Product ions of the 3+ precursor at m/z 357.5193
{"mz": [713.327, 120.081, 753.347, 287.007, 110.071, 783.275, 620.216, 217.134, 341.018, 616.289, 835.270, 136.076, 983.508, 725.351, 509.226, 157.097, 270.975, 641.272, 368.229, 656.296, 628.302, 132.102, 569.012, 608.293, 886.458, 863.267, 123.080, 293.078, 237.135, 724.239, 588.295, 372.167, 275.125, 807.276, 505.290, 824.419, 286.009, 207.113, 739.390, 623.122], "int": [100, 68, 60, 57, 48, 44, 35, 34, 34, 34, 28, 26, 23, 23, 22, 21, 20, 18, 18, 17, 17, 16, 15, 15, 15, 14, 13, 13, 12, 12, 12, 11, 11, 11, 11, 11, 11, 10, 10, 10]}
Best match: SPFSFHHVL
Posterior probability: 0.99
Other possibilities: none in contention
Mods: none; Bond coverage: 6 of 8; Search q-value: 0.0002; Measured neutral mass: 1069.536 Da
Peak assignments:
132.102  y1 +L
368.229  y3 +HV
505.290  y4 +H
739.390  y6 +SF
886.458  y7 +F
983.508  y8 +P
157.097  a2
372.167  internal-SFH
509.226  internal-SFHH
616.289  internal-PFSFH
753.347  internal-PFSFHH
110.071  H immonium
120.081  F immonium

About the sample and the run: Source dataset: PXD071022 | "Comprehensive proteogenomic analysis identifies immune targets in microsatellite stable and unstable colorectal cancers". Material from Homo sapiens was analysed. HLA class I immunopeptidomics of primary colorectal tumours was combined with matched RNA-seq. The aim was to find tumour-associated and aberrantly expressed tumour-specific antigens, and to test whether microsatellite-stable tumours are antigen poor compared with microsatellite-unstable ones. Each tumour gave one immunoprecipitation, injected twice. Recorded for this sample: material: primary tumor tissue (large intestine); clinical group: colorectal adenocarcinoma; extract: HLA class I peptides (W6/32 immunoprecipitation). The peptides went into the measurement without being digested by a protease. Spectrometer: Orbitrap Ascend.